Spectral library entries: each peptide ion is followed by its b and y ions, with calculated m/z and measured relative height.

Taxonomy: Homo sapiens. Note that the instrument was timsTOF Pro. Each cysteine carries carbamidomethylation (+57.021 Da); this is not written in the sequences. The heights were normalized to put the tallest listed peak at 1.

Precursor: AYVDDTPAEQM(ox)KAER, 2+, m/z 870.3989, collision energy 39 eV
* 1406.622 -> 1.000 <y(12)>
* 978.467 -> 0.807 <y(8)>
* 375.199 -> 0.790 <y(3)>
* 564.230 -> 0.737 <b(5)>
* 1075.520 -> 0.684 <y(9)>
* 665.278 -> 0.649 <b(6)>
* 503.294 -> 0.421 <y(4)>
* 962.410 -> 0.368 <b(9)>
* 907.430 -> 0.211 <y(7)>
* 778.388 -> 0.193 <y(6)>
* 833.368 -> 0.175 <b(8)>

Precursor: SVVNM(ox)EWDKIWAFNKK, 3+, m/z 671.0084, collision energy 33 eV
* 793.436 -> 1.000 <y(6)>
* 863.424 -> 0.839 <y(13)^2>
* 607.356 -> 0.536 <y(5)>
* 547.254 -> 0.438 <b(5)>
* 912.959 -> 0.435 <y(14)^2>
* 536.319 -> 0.333 <y(4)>
* 389.251 -> 0.311 <y(3)>
* 868.909 -> 0.288 <b(14)^2>
* 275.208 -> 0.281 <y(2)>
* 668.364 -> 0.277 <y(10)^2>
* 397.221 -> 0.262 <y(6)^2>
* 575.324 -> 0.259 <y(9)^2>
* 806.403 -> 0.251 <y(12)^2>
* 1149.641 -> 0.240 <y(9)>
* 676.297 -> 0.225 <b(6)>
* 517.811 -> 0.195 <y(8)^2>
* 977.403 -> 0.191 <b(8)>
* 962.493 -> 0.176 <y(15)^2>
* 862.376 -> 0.172 <b(7)>
* 400.219 -> 0.157 <b(4)>
* 732.885 -> 0.157 <y(11)^2>
* 286.176 -> 0.154 <b(3)>
* 1218.582 -> 0.127 <b(10)>
* 702.834 -> 0.116 <b(11)^2>
* 1105.498 -> 0.094 <b(9)>
* 906.520 -> 0.086 <y(7)>
* 1335.721 -> 0.075 <y(10)>
* 1034.615 -> 0.037 <y(8)>

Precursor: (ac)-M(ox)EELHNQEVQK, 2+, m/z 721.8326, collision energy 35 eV
* 275.171 -> 1.000 <y(2)>
* 448.138 -> 0.493 <b(3)>
* 374.240 -> 0.288 <y(3)>
* 561.222 -> 0.260 <b(4)>
* 995.527 -> 0.260 <y(8)>
* 745.384 -> 0.246 <y(6)>
* 1069.426 -> 0.223 <b(8)>
* 940.383 -> 0.219 <b(7)>
* 1124.569 -> 0.219 <y(9)>
* 882.443 -> 0.214 <y(7)>
* 812.324 -> 0.177 <b(6)>
* 631.341 -> 0.167 <y(5)>
* 698.281 -> 0.167 <b(5)>
* 503.282 -> 0.140 <y(4)>
* 1296.552 -> 0.121 <b(10)>
* 1168.494 -> 0.051 <b(9)>
* 1253.612 -> 0.047 <y(10)>